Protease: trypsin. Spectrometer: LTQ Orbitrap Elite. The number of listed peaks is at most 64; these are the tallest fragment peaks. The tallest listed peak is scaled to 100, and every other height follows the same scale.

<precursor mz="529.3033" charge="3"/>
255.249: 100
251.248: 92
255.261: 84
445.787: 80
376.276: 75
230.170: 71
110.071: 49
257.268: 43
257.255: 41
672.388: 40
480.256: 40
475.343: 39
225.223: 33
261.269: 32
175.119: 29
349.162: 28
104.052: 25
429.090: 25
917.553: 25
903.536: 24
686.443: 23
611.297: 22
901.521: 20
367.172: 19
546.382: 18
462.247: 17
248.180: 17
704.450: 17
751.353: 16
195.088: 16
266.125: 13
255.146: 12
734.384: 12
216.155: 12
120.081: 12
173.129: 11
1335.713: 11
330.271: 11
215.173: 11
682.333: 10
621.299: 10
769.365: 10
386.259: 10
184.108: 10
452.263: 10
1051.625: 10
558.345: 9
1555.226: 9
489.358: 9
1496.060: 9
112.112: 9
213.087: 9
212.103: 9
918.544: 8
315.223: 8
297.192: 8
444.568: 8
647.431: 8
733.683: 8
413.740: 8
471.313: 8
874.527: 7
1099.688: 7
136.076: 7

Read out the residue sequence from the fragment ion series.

The precursor sits at m/z 529.3033 with charge 3+, so the neutral mass is 1584.888 Da.

Stepping through the y ions from the C-terminus, beginning from water plus a proton (19.018):
y1 376.276: +357.258 = K(+229.16)
y2 475.343: +99.067 = V
y3 546.382: +71.039 = A
y4 647.431: +101.049 = T
y5 704.450: +57.019 = G
Intact peptide (MH+) less the final y ion: 881.45 = a gap of unknown composition

Start at 1.007 (a proton) and follow the b series from the N-terminus:
b2 195.088: +194.081 = a gap, perhaps G + H
b3 266.125: +71.037 = A
b4 367.172: +101.047 = T
b5 480.256: +113.084 = L/I
b6 611.297: +131.041 = M
b7 682.333: +71.036 = A
b8 769.365: +87.032 = S

Joining the ladders at b 769.365 and y 704.450: 113.09 = L/I

The steps fix <194.081>ATLMASLGTAVK(+229.16), where a mass stands for residues that they leave open. L stands for leucine or isoleucine, which have the same mass.

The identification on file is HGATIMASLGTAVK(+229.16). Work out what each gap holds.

194.081 Da is HG, whose residues add up to 194.080.
Calculated mass 1584.886 Da; observed 1584.888 Da.

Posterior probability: 99%
Identified fragments: y1 = 376.28; tag ion = 230.17; immonium H = 110.07; b5 = 480.26; y2 = 475.34; b4-H2O = 349.16; immonium M = 104.05; y5-H2O = 686.44; b6 = 611.30; b4 = 367.17; y3 = 546.38; b5-H2O = 462.25; y5 = 704.45; b8-H2O = 751.35; b2 = 195.09; b3 = 266.13; b7 = 682.33; b8 = 769.37; a5 = 452.26; y4 = 647.43